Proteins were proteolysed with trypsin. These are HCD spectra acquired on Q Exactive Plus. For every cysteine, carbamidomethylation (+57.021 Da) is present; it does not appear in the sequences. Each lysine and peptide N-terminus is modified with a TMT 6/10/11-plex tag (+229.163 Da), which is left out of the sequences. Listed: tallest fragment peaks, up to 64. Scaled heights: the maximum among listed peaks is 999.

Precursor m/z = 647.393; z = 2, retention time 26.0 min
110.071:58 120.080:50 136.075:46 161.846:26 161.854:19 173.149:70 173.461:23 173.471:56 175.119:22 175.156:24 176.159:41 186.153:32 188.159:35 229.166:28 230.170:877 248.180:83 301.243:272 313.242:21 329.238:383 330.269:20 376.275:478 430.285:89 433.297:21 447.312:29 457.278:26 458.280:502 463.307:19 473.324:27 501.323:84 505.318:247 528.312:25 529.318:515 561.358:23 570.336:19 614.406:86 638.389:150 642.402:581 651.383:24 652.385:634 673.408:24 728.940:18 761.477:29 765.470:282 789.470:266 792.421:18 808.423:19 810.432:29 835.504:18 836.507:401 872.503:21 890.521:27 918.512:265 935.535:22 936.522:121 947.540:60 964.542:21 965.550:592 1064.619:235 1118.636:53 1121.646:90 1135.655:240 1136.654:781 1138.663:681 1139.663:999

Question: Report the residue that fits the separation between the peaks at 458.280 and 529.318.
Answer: A difference of 71.038 is observed; it matches alanine (A), residue mass 71.037.

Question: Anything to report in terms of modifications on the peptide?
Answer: Negative.

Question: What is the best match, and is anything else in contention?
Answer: {"VEAIFEK": "almost certain, 99%"}

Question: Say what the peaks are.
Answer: 230.17 (cleaved tag), 652.39 (y3), 965.55 (y6), 642.40 (b4), 529.32 (b3), 458.28 (b2), 376.28 (y1), 836.51 (y5), 329.24 (b1), 765.47 (y4), 301.24 (a1), 789.47 (b5), 918.51 (b6), 505.32 (y2), 638.39 (p-H2O 2+), 430.29 (a2), 614.41 (a4), 501.32 (a3), 947.54 (y6-H2O), 120.08 (imm. F), 761.48 (a5), 890.52 (a6)

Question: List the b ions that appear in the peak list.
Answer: b1, b2, b3, b4, b5 and b6.

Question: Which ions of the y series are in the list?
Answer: y1, y2, y3, y4, y5 and y6.

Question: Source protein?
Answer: Sterol-4-alpha-carboxylate 3-dehydrogenase ERG26, decarboxylating (CTHT_0009530, G0S0C5, Chaetomium thermophilum), residues 68 to 74.

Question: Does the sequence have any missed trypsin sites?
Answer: None were missed.